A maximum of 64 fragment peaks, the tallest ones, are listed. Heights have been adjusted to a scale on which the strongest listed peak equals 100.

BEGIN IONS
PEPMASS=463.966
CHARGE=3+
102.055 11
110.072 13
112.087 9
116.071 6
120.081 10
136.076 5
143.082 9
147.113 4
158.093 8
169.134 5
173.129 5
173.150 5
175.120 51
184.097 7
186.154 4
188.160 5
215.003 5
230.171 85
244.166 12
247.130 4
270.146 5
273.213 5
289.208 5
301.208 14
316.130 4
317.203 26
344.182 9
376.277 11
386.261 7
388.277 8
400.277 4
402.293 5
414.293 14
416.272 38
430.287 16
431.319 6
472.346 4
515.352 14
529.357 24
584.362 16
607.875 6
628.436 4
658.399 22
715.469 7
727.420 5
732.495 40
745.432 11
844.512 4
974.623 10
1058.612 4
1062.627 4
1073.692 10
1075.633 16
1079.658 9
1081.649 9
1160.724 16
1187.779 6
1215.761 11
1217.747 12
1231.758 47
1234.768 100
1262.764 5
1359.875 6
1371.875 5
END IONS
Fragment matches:
ion	m/z
intact tag	230.171
y1	175.120
y4	732.495
b2	416.272
b1	317.203
b3	529.357
b4	658.399
y2-NH3	515.352
Imm-E	102.055
b5	745.432
y6	974.623
y7	1073.692
Imm-R-NH3	112.087
a2	388.277
y1-NH3	158.093
y4-NH3	715.469
b5-H2O	727.420
a1	289.208
y3-NH3	628.436
y5-NH3	844.512
Best candidate: [TMT6plex]-SVLESLK[TMT6plex]R
ID confidence: 99%
Runners-up: -
Modifications: a TMT 6/10/11-plex tag on the N-terminus and a TMT 6/10/11-plex tag on K7
Matched intensity: 45%
Protein's organism: Homo sapiens
Stretches of unproven order: L6-K7

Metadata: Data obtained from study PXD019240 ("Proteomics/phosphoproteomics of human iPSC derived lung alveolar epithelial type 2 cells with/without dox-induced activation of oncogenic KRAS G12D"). The sample analysed here came from Homo sapiens. Conditions of this sample: strain: iPSC line with NKX2-1 GFP and SFTPC tdTomato reporters; material: iPSC-derived alveolar epithelial type 2 cells; genotype: doxycycline-inducible KRAS G12D in AAVS1; extract: whole proteome; tmt mix: doxycycline vs vehicle. The proteins underwent trypsin digestion. Note that the instrument was Q Exactive HF-X. Note that fragments of known charge are reported as if singly charged.